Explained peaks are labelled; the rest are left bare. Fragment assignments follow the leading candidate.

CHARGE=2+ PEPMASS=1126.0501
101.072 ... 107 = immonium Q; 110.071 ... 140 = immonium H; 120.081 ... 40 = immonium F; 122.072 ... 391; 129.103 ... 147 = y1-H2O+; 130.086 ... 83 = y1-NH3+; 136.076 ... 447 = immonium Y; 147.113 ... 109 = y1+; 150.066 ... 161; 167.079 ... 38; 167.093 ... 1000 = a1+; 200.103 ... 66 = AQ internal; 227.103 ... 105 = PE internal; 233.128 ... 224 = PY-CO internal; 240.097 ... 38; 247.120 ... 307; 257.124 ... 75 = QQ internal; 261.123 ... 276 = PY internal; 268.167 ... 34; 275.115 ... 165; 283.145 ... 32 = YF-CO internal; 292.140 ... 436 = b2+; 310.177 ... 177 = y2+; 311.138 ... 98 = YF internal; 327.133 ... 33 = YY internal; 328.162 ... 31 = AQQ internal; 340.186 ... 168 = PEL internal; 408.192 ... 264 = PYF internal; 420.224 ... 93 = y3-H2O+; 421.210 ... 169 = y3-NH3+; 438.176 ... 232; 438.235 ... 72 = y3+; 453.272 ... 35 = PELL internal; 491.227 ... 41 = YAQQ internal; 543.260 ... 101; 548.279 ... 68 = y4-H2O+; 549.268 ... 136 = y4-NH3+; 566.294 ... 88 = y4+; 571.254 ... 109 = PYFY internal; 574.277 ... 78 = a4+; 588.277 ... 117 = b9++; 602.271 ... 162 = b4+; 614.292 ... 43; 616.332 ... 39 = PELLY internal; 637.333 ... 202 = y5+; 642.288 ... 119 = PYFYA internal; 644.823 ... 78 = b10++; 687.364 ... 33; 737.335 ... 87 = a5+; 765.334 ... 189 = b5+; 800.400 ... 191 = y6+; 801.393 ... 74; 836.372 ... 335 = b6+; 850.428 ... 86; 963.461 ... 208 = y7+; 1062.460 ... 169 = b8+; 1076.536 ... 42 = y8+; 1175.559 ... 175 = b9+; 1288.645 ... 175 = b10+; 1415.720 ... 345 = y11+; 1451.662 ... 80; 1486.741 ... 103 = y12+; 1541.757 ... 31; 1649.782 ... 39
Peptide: H[Carbamidomethyl]PYFYAPELLYYAQQYK - moderate

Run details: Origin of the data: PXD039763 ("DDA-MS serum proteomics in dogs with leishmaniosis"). Organism(s): Canis lupus familiaris. Sample conditions: material: serum; extract: SCX elution 100 mM NH4HCO3. Enzyme used for proteolysis: trypsin. What were the spectra measured on? Q Exactive.